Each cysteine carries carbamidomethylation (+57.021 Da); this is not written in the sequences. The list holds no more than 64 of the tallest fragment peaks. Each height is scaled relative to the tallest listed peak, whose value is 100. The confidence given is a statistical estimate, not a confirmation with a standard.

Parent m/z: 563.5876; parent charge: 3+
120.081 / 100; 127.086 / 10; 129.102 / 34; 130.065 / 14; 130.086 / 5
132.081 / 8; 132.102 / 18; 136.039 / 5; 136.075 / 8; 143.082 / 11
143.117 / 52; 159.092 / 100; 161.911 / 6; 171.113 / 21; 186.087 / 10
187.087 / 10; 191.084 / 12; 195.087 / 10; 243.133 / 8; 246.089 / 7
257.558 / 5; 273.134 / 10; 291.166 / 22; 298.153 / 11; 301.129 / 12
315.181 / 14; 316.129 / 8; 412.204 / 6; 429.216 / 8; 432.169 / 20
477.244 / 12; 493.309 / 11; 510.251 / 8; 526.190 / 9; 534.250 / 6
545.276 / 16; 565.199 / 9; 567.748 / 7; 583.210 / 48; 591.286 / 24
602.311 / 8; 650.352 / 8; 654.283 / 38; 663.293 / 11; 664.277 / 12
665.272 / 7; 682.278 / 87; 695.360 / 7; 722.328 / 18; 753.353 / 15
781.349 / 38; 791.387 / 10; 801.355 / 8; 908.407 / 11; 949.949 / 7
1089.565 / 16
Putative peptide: HGTDDGVVWMNWKGS
Probability correct: 99%
Other candidates: -
Formula: C74H105N21O23S
Calculated mass: 1687.7413 Da
Precursor error: -0.2 ppm
Matched intensity: 45%
Bond coverage: 9 of 14
Organism: Homo sapiens
Precursor neutral mass: 1687.741 Da
Specificity: one end was not made by the enzyme
Order not fixed by the main ion series: H1-G2, T3-D5, K13-S15
Peak assignments:
m/z 159.092: Imm-W
m/z 195.087: b2
m/z 291.166: y3
m/z 432.169: internal WMN
m/z 477.244: y4
m/z 526.190: b5
m/z 565.199: b6-18
m/z 583.210: b6
m/z 591.286: y5
m/z 654.283: a7
m/z 682.278: b7
m/z 722.328: y6
m/z 753.353: a8
m/z 781.349: b8
m/z 908.407: y7

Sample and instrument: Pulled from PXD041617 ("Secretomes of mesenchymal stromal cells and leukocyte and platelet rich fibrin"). Sampled organism(s): Homo sapiens. Conditions of this sample: material: L-PRF conditioned medium; extract: conditioned medium, 3 kDa ultrafiltration. The proteins were cleaved with trypsin. MS/MS on LTQ Orbitrap Elite, fragmentation by HCD.